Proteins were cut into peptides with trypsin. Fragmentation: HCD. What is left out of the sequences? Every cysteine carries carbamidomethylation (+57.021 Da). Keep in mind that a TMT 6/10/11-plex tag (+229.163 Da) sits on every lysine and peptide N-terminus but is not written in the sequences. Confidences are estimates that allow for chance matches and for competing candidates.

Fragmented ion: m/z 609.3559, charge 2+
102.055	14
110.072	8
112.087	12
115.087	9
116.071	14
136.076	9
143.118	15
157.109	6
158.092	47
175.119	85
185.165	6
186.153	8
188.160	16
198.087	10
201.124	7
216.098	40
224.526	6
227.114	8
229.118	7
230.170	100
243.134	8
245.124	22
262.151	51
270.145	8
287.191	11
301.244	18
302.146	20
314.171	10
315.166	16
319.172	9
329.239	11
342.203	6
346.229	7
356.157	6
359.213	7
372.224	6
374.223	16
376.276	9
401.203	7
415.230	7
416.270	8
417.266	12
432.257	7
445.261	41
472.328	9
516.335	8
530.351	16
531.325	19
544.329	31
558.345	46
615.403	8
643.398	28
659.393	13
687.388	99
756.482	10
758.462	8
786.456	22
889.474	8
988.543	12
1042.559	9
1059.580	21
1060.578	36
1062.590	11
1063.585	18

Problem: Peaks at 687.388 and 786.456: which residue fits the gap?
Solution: The difference is 99.068, which corresponds to valine (V), residue mass 99.068.

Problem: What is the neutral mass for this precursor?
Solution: 1216.697 Da. Working: subtract the proton mass 1.00728 from the m/z, then multiply by 2.

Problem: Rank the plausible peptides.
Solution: GSAIEVIGSR (very strong)

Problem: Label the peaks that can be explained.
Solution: 102.055: imm. E, 112.087: imm. R-NH3, 157.109: y1-H2O, 158.092: y1-NH3, 175.119: y1, 201.124: int EV-CO, 229.118: int EV, 230.170: tag ion, 243.134: int IE, 245.124: y2-NH3, 262.151: y2, 287.191: b1, 302.146: y3-NH3, 314.171: int AIE, 319.172: y3, 342.203: int IEV, 346.229: a2, 374.223: b2, 401.203: int SAIE, 415.230: y4-NH3, 417.266: a3, 432.257: y4, 445.261: b3, 530.351: a4, 531.325: y5, 558.345: b4, 659.393: a5, 687.388: b5, 758.462: a6, 786.456: b6

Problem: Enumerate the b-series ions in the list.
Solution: b1, b2, b3, b4, b5 and b6.

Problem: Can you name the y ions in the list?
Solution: y1, y2, y3, y4 and y5.

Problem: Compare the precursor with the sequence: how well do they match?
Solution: The deviation from the calculated m/z of 609.3562 is -0.5 ppm.